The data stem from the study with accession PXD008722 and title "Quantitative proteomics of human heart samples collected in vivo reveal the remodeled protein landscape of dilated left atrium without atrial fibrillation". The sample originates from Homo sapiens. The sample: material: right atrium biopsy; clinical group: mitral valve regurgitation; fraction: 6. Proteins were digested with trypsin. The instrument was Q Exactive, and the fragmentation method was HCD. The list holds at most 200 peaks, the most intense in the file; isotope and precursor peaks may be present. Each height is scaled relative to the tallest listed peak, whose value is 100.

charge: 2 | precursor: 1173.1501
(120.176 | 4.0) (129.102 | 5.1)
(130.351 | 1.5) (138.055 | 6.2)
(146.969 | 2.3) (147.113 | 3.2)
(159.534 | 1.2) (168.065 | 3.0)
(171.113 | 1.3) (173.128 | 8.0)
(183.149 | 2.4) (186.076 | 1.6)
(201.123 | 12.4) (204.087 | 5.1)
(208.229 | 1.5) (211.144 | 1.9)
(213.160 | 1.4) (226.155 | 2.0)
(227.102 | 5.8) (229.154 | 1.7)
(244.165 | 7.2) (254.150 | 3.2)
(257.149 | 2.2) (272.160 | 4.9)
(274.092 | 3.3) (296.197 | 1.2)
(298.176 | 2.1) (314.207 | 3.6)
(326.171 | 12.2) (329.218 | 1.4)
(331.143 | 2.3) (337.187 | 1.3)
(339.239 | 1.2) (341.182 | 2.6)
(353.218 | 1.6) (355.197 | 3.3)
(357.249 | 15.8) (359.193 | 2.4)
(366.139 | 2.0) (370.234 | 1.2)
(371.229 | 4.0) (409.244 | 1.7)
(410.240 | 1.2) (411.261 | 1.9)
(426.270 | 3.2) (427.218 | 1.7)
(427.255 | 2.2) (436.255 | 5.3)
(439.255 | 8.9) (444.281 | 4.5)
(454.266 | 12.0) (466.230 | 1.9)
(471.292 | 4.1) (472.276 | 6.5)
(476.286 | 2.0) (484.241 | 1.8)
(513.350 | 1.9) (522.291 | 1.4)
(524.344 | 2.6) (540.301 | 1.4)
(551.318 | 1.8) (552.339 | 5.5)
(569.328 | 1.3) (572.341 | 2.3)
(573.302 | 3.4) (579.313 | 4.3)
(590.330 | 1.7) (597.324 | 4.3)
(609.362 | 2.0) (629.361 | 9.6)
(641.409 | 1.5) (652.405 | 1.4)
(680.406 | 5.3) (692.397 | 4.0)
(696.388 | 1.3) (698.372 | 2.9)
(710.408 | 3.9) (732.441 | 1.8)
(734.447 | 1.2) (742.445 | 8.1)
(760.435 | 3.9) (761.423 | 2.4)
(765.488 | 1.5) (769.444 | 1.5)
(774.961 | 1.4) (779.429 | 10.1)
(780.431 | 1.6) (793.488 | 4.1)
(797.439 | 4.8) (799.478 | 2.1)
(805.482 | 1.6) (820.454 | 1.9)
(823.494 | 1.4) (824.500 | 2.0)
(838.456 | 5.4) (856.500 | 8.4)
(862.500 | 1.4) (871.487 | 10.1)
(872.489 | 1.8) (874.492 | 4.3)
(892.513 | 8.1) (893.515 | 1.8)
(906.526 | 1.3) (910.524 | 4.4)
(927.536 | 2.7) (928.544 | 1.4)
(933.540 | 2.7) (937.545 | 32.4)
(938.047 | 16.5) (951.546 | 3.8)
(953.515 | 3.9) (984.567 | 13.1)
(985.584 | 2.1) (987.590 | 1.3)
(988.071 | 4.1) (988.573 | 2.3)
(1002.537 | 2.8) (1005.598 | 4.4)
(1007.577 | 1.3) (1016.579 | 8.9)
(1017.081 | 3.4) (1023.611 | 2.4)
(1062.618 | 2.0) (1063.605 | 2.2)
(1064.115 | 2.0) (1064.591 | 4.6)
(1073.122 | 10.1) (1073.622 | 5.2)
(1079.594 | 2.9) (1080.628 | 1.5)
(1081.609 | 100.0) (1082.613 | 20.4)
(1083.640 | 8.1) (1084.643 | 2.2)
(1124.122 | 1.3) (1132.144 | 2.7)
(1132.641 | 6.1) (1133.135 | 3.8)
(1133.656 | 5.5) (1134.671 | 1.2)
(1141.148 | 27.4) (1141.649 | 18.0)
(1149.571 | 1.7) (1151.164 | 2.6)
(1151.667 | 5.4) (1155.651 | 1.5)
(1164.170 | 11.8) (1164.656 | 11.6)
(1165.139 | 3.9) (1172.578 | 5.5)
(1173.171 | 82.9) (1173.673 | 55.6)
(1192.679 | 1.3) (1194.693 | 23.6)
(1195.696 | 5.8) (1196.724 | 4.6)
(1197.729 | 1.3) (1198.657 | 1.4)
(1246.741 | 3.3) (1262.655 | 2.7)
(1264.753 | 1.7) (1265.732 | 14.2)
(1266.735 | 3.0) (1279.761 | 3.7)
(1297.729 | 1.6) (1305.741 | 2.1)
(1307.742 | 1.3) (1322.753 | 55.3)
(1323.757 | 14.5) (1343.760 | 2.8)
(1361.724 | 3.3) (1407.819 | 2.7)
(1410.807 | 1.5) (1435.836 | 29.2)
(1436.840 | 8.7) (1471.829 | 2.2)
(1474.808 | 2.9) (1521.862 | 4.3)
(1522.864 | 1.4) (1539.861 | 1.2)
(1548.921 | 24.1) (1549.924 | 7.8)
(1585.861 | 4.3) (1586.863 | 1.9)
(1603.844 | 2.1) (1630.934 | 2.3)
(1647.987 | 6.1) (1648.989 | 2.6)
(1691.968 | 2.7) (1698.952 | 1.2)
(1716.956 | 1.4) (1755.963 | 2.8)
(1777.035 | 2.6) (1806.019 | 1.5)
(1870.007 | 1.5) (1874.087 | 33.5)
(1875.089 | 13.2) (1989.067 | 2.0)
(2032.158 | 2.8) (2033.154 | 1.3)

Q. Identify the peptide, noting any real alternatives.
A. KVTFNGLNQM(+15.99)IVIELGTNPLK
How sure: secure

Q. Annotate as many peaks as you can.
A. [(129.102, "y1-H2O"), (147.113, "y1"), (211.144, "b2-NH3"), (329.218, "b3"), (339.239, "y3-H2O"), (357.249, "y3"), (454.266, "y4-NH3"), (471.292, "y4"), (476.286, "b4"), (572.341, "y5"), (573.302, "b5-NH3"), (590.330, "b5"), (629.361, "y6"), (732.441, "a7"), (742.445, "y7"), (760.435, "b7"), (871.487, "y8"), (872.489, "y8 13C"), (984.567, "y9"), (1002.537, "b9"), (1083.640, "y10"), (1084.643, "y10 13C"), (1141.148, "parent-CH4SO^2"), (1141.649, "parent-CH4SO^2 13C"), (1149.571, "b10"), (1196.724, "y11"), (1197.729, "y11 13C"), (1198.657, "b11-CH4SO"), (1262.655, "b11"), (1279.761, "y12-CH4SO"), (1297.729, "b12-CH4SO"), (1343.760, "y12"), (1361.724, "b12"), (1407.819, "y13-CH4SO"), (1410.807, "b13-CH4SO"), (1471.829, "y13"), (1474.808, "b13"), (1521.862, "y14-CH4SO"), (1522.864, "y14-CH4SO 13C"), (1539.861, "b14-CH4SO"), (1585.861, "y14"), (1586.863, "y14 13C"), (1603.844, "b14"), (1691.968, "y16-CH4SO"), (1698.952, "y15"), (1755.963, "y16"), (1806.019, "y17-CH4SO"), (1870.007, "y17")]

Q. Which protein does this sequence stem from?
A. Decorin (DCN, P07585), residues 167 to 187.

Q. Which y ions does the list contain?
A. y1, y3, y4, y5, y6, y7, y8, y9, y10, y11, y12, y13, y14, y15, y16 and y17.

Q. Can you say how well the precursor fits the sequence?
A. Theoretical m/z = 1173.1485, thus error = +1.4 ppm.